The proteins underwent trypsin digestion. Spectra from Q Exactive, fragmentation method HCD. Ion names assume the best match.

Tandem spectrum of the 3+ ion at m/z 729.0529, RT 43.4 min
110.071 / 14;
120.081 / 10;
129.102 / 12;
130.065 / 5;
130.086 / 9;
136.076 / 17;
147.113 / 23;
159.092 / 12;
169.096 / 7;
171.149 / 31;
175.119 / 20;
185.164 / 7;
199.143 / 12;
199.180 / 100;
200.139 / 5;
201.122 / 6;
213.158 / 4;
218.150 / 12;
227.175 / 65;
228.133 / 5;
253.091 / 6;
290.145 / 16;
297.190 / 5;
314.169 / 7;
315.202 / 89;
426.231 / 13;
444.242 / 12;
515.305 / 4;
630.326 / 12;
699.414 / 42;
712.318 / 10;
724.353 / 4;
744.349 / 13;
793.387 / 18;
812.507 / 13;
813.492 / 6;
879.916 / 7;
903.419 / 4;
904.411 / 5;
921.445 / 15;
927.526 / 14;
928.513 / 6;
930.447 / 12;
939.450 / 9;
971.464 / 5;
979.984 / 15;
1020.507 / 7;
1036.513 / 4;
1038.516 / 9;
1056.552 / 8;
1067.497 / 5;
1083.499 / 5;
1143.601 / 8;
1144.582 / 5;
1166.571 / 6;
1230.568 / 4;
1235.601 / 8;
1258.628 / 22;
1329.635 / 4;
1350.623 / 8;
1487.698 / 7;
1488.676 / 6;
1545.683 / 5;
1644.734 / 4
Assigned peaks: 110.071 [Imm-H], 129.102 [y(1)-H2O], 130.086 [y(1)-NH3], 136.076 [Imm-Y], 147.113 [y(1)], 159.092 [Imm-W], 169.096 [int(PA)], 185.164 [int(LV-CO)], 199.180 [a(2)], 200.139 [y(2)-H2O], 201.122 [y(2)-NH3], 213.158 [int(LV)], 218.150 [y(2)], 227.175 [b(2)], 228.133 [int(QV)], 253.091 [int(HD)], 297.190 [y(3)-H2O], 315.202 [y(3)], 426.231 [y(4)-H2O], 444.242 [y(4)], 630.326 [y(5)], 744.349 [y(12)++], 793.387 [y(6)], 879.916 [y(15)++], 904.411 [y(7)-NH3], 921.445 [y(7)], 930.447 [y(16)++], 971.464 [y(17)-NH3++], 979.984 [y(17)++], 1020.507 [y(8)], 1036.513 [y(18)++], 1235.601 [y(10)], 1350.623 [y(11)], 1487.698 [y(12)]
Potential peptides:
1. LLVTTGLHDSQVQYWEPAK [0.99]
PTMs: none | Formula: C100H153N25O30 | Precursor error: +7.0 ppm | Cleavages seen: 15 of 18 | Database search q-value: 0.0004 | Neutral mass: 2184.137 Da